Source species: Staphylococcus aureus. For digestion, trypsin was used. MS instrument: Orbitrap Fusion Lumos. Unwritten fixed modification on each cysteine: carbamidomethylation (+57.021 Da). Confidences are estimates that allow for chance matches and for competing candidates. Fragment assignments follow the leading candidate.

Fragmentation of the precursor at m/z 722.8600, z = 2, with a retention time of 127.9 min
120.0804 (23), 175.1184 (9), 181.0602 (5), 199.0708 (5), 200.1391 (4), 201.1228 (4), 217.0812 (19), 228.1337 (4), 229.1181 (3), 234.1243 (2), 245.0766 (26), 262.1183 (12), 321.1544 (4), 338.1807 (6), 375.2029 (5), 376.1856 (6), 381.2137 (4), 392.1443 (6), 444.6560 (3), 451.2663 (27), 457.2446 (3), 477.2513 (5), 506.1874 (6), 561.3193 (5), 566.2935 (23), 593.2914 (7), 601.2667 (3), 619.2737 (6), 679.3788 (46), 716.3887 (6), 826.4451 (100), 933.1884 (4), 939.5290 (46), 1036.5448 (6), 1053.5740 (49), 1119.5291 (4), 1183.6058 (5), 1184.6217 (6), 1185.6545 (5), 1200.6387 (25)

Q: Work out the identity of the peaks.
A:
175.1184	y1+ +R
338.1807	y2+ +Y
451.2663	y3+ +L
566.2935	y4+ +D
679.3788	y5+ +L
826.4451	y6+ +F
939.5290	y7+ +L
1053.5740	y8+ +N
1200.6387	y9+ +F
245.0766	b2+ +DE
392.1443	b3+ +F
506.1874	b4+ +N
619.2737	b5+ +L
321.1544	y2-NH3+
1036.5448	y8-NH3+
1183.6058	y9-NH3+
601.2667	b5-H2O+
217.0812	a2+
200.1391	int NL-CO
201.1228	int LD-CO
228.1337	int NL
229.1181	int LD
234.1243	int FN-CO
262.1183	int FN
375.2029	int FNL
376.1856	int FLD
120.0804	Imm-F

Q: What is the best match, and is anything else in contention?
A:
1. DEFNLFLDLYR (secure, 99%)